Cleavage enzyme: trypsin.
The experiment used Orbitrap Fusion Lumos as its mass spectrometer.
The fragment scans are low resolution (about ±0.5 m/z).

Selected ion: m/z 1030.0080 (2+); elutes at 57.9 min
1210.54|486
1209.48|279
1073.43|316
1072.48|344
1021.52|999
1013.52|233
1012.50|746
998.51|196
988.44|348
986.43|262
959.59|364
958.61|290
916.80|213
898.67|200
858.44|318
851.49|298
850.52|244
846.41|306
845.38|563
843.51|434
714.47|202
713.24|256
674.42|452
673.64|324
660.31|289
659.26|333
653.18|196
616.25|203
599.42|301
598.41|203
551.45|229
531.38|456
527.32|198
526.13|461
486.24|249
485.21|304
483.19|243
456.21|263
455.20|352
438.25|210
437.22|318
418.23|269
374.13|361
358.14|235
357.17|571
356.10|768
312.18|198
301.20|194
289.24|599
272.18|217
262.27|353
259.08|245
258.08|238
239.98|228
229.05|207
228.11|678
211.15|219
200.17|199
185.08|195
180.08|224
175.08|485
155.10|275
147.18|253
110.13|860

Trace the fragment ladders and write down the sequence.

The neutral mass of the precursor (m/z 1030.0080, 2+) is 2058.001 Da.

y series, C-terminal residue first, counted from water plus a proton (19.018):
y1 175.08: +156.06 = R
y2 289.24: +114.16 = N
y3 418.23: +128.99 = E
y4 531.38: +113.15 = L/I
y5 659.26: +127.88 = K/Q
y6 845.38: +186.12 = W
y7 958.61: +113.23 = L/I
y8 1072.48: +113.87 = N
y9 1209.48: +137.00 = H
Difference between MH+ and the last y ion: 849.53 = a gap, left open

b ions in order from the N-terminus, measured from a proton (1.007):
b2 228.11: +227.10 = possibly A + R, or K/Q + V, or L/I + N
b4 485.21: +257.10 = possibly A + W, or C(+57.02) + P, or E + K/Q, or R + T
b5 598.41: +113.20 = L/I
b6 713.24: +114.83 = D
b7 850.52: +137.28 = H

The steps fix [gap 227.10][gap 257.10]LDHHNLW(K/Q)LENR, where a mass stands for residues that they leave open. Any L could be I.

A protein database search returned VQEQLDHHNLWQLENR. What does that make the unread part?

227.10 Da is VQ, whose residues add up to 227.127.
257.10 Da is EQ, whose residues add up to 257.101.
Peptide mass: 2058.003 Da (calculated).

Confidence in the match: secure, 99%
Annotation:
y1+: 175.08
y2+: 289.24
y3+: 418.23
y4+: 531.38
y5+: 659.26
y6+: 845.38
y7+: 958.61
y8+: 1072.48
y9+: 1209.48
b2+: 228.11
b4+: 485.21
b5+: 598.41
b6+: 713.24
b7+: 850.52
b9++: 551.45
y2-NH3+: 272.18
b2-NH3+: 211.15
a2+: 200.17
imm H: 110.13
y6+ iso1: 846.41